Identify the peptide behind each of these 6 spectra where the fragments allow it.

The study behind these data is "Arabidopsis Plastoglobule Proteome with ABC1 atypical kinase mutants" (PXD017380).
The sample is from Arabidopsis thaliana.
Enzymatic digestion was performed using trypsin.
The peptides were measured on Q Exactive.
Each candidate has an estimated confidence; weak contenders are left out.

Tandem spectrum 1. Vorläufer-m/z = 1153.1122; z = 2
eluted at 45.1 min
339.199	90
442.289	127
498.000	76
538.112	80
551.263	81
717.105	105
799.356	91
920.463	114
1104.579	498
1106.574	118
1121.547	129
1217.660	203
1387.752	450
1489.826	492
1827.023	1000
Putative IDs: none found

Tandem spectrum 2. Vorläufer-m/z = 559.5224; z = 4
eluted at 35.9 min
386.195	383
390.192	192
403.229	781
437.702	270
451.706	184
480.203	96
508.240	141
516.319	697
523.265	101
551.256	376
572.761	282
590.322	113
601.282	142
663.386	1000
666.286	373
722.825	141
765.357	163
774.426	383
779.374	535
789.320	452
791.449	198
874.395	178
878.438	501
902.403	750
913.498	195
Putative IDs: no peptide assigned

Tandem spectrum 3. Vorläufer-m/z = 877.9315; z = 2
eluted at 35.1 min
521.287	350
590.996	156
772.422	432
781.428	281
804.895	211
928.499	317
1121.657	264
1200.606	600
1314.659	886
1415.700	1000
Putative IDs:
1) AGPNTNGSQFFIC(cam)TIK [0.90]
Fragment annotation:
y6 781.43
y14-18^2+ 804.90
y7 928.50
y10 1200.61
y11 1314.66
y12 1415.70

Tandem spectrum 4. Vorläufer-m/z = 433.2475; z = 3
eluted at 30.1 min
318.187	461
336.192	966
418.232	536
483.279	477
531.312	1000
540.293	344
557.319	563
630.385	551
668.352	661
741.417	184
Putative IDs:
1) HVVFGQVVKGLD [0.90]
Fragment annotation:
b3-18 318.19
b4 483.28
y5 531.31
b5 540.29
y6 630.39
b6 668.35
y7-17 741.42

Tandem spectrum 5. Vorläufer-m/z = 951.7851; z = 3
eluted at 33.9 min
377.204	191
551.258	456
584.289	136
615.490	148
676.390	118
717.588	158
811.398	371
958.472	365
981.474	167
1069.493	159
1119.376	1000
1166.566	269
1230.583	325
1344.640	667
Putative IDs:
1) HTGPGILSM(ox)ANAGANTNGSQFFIC(pam)TEK [0.25]
2) HTGP(ox)GILSMANAGANTNGSQFFIC(pam)TEK [0.10]
Same sequence; the site is what is uncertain.
Fragment annotation (top candidate):
y3 377.20
y4 551.26
b7 676.39
y6 811.40
y7 958.47
b10 981.47
y8-17 1069.49
b12 1166.57
y10 1230.58
y11 1344.64

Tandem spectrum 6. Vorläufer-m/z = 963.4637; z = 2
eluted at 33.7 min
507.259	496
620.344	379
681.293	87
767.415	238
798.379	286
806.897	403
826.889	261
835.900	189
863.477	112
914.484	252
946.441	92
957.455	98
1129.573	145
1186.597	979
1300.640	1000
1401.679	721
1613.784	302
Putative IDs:
1) ANAGPNTNGSQFFIC(cam)TVK [0.99]
Fragment annotation:
y4 507.26
y5 620.34
y6 767.42
y14-17^2+ 798.38
y14^2+ 806.90
y15-17^2+ 826.89
y7 914.48
y9 1129.57
y10 1186.60
y11 1300.64
y12 1401.68